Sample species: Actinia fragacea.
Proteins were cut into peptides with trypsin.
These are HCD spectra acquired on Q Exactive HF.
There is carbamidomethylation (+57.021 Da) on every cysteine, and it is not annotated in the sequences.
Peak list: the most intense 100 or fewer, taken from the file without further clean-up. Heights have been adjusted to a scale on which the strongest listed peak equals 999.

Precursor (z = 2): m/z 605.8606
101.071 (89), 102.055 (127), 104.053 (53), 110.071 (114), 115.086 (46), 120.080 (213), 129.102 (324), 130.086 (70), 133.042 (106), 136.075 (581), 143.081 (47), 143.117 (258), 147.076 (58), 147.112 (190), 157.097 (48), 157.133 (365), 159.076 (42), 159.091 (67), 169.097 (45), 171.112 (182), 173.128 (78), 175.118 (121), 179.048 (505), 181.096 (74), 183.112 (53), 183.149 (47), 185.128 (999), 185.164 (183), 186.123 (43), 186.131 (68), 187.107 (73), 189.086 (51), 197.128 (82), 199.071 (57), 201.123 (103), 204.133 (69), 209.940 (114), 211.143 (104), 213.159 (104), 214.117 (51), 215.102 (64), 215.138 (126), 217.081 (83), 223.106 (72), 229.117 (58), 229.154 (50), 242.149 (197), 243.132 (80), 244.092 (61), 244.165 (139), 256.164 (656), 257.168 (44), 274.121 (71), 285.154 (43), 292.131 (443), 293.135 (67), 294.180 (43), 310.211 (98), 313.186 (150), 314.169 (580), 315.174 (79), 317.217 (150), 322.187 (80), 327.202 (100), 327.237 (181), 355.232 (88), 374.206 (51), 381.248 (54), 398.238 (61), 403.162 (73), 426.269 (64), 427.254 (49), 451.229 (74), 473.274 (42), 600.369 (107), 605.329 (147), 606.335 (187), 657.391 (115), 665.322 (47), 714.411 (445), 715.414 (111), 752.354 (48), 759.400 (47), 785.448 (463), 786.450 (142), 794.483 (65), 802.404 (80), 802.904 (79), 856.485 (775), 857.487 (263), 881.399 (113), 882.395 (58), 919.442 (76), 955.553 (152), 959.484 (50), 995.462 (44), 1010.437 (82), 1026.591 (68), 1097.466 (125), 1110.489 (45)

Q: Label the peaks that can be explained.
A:
147.112  y1 +K
317.217  y3 +GI
600.369  y6 +PSV
657.391  y7 +G
714.411  y8 +G
785.448  y9 +A
856.485  y10 +A
955.553  y11 +V
1026.591  y12 +A
185.128  b2 +LA
256.164  b3 +A
355.232  b4 +V
426.269  b5 +A
129.102  y1-18
130.086  y1-17
157.133  a2
327.237  a4
242.149  int(AAV)
313.186  int(AAVA)
186.131  b2 M+1
257.168  b3 M+1
715.414  y8 M+1
786.450  y9 M+1
857.487  y10 M+1

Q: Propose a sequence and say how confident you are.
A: LAAVAAGGPSVGIK [98%]

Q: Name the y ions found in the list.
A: y1, y3, y6, y7, y8, y9, y10, y11 and y12.

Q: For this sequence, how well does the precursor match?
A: The computed m/z is 605.8613; the error is therefore -1.2 ppm.

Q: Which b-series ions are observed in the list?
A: b2, b3, b4 and b5.

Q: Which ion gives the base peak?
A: m/z 185.128 is labelled b2, which refers to the first 2 residues (LA), charge 1+.